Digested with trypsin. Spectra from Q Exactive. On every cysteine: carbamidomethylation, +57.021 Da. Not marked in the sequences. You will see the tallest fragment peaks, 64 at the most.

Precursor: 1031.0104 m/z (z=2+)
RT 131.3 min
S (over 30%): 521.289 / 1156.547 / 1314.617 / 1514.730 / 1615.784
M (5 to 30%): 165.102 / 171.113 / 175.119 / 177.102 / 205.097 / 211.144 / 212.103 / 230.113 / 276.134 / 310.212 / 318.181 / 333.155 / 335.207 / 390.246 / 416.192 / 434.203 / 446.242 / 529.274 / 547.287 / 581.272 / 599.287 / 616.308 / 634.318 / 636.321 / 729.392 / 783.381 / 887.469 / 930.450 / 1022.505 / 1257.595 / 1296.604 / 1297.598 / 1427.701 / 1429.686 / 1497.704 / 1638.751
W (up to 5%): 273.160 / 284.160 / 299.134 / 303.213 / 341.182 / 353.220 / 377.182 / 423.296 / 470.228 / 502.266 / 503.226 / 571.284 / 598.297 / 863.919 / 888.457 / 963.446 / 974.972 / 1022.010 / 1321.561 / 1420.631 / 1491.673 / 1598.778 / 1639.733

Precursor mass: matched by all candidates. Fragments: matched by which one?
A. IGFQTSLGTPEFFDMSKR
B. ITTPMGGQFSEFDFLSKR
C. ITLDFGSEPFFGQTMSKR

A; IGFQTSLGTPEFFDMSKR. b and y ions matched to peaks: 17 for A, 4 for B and 4 for C.

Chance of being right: 0.99
Fragment annotation: b2 (171.113); y1 (175.119); int GF-CO (177.102); int GF (205.097); int QT-H2O (212.103); int QT (230.113); int FQ (276.134); y2 (303.213); b3 (318.181); int GFQ (333.155); int FQT (377.182); y3 (390.246); int GFQT (434.203); b4 (446.242); y4 (521.289); b5-H2O (529.274); b5 (547.287); b6-H2O (616.308); b6 (634.318); b7-H2O (729.392); y6 (783.381); b9-H2O (887.469); y7 (930.450); p-H2O 2+ (1022.010); p-NH3 2+ (1022.505); y9 (1156.547); y10 (1257.595); y11-H2O (1296.604); y11-NH3 (1297.598); y11 (1314.617); y12 (1427.701); y13-NH3 (1497.704); y13 (1514.730); y14 (1615.784)